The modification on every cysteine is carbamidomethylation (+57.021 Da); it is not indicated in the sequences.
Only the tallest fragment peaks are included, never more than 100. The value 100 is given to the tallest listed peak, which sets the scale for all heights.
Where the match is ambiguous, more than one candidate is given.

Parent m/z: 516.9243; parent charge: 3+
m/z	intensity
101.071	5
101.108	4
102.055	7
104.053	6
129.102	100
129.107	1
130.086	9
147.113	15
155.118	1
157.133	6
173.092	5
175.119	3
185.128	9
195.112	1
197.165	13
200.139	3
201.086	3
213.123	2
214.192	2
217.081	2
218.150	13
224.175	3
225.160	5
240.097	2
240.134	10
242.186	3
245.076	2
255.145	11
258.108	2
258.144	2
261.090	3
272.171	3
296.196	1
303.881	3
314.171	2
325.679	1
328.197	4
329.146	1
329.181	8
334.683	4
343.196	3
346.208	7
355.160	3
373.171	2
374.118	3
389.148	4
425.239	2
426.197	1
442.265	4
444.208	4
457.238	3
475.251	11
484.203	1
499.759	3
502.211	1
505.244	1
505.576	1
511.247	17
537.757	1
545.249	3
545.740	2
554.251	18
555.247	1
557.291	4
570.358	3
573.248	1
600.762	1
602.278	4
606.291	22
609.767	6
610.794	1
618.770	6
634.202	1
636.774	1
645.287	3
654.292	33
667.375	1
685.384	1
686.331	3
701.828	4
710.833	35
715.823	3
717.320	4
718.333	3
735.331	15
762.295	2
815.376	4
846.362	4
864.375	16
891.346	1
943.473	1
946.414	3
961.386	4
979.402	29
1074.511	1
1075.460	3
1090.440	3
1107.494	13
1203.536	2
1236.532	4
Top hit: KLAEKDEEMEQAK [secure]
Calculated monoisotopic mass: 1547.7501 Da
Share of listed intensity explained: 87%
Bond coverage: 12 of 12
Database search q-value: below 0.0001
Precursor neutral mass: 1547.751 Da
Assigned peaks:
101.071: imm(Q)
101.108: a1
102.055: imm(E)
104.053: imm(M)
129.102: y1-H2O
130.086: y1-NH3
147.113: y1
157.133: int. LA-CO
173.092: int. AE-CO
185.128: int. LA
200.139: y2-H2O
201.086: int. AE
213.123: b4-NH3(2+)
214.192: a2
217.081: int. DE-CO
218.150: y2
224.175: b2-H2O
225.160: b2-NH3
240.097: int. EQ-H2O
240.134: int. EK-H2O
242.186: b2
245.076: int. DE
258.108: int. EQ
258.144: int. EK
261.090: int. EM
296.196: b3-NH3
314.171: int. LAE
328.197: y3-H2O
329.146: int. EQA
329.181: y3-NH3
334.683: b6-NH3(2+)
343.196: b6(2+)
346.208: y3
355.160: int. EKD-H2O
373.171: int. EKD
374.118: int. DEE
389.148: int. MEQ
425.239: b4-NH3
442.265: b4
444.208: int. AEKD
457.238: y4-H2O
475.251: y4
502.211: int. EKDE
511.247: parent-NH3(3+)
537.757: b9(2+)
545.249: y9-H2O(2+)
545.740: y9-NH3(2+)
554.251: y9(2+)
570.358: b5
602.278: b10(2+)
606.291: y5
609.767: y10-H2O(2+)
618.770: y10(2+)
645.287: y11-H2O(2+)
654.292: y11(2+)
667.375: b6-H2O
685.384: b6
701.828: b12(2+)
710.833: y12(2+)
717.320: y6-H2O
735.331: y6
846.362: y7-H2O
864.375: y7
943.473: b8
961.386: y8-H2O
979.402: y8
1074.511: b9
1107.494: y9
1236.532: y10

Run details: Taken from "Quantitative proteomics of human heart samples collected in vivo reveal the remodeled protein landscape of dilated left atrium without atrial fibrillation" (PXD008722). Source organism: Homo sapiens. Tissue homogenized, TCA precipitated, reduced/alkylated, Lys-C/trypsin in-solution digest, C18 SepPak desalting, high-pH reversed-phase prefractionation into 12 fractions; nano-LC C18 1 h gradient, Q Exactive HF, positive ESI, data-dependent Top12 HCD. Sample conditions: material: right atrium biopsy; clinical group: mitral valve regurgitation; fraction: 6. The digestion used trypsin. Which fragmentation method? HCD.